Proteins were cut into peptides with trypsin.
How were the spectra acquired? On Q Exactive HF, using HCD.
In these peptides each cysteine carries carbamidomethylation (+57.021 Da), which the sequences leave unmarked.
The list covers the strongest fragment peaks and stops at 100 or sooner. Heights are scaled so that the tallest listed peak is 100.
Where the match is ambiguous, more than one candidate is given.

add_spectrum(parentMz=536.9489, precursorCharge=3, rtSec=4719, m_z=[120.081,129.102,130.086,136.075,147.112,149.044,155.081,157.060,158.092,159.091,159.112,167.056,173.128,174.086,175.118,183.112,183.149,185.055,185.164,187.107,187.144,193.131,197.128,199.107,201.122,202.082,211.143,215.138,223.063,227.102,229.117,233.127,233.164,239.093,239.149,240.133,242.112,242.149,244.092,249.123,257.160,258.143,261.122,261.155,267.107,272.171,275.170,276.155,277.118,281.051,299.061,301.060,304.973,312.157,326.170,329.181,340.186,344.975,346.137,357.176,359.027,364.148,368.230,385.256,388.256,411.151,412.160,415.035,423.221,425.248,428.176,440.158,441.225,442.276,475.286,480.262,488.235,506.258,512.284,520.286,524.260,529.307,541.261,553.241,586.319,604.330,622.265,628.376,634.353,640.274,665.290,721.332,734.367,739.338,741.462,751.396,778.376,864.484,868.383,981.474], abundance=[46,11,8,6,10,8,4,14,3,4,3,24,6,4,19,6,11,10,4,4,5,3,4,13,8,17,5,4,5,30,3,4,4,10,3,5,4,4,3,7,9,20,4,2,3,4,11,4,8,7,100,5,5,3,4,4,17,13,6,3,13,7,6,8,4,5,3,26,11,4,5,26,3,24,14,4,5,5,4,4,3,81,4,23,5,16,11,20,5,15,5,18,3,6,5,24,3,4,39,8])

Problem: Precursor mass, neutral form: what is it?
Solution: 1607.825 Da, from (m/z − 1.00728) × 3.

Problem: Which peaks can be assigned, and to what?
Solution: 175.118: y1 +R; 385.256: y3 +PL; 193.131: y3^2; 442.276: y4 +G; 529.307: y5 +S; 628.376: y6 +V; 741.462: y7 +L; 440.158: b3 +(ac)-MEH; 553.241: b4 +L; 640.274: b5 +S; 739.338: b6 +V; 868.383: b7 +E; 981.474: b8 +L; 158.092: y1-NH3; 368.230: y3-NH3; 425.248: y4-NH3; 512.284: y5-NH3; 520.286: y10-NH3^2; 622.265: b5-H2O; 721.332: b6-H2O; 412.160: a3; 242.112: internal SGP

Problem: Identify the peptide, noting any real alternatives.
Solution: (ac)-MEHLSVELVSGPLR
Conf.: very high

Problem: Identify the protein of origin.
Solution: Midasin (Mdn1, A2ANY6), residues 1 to 14.

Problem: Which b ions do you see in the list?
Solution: b3, b4, b5, b6, b7 and b8.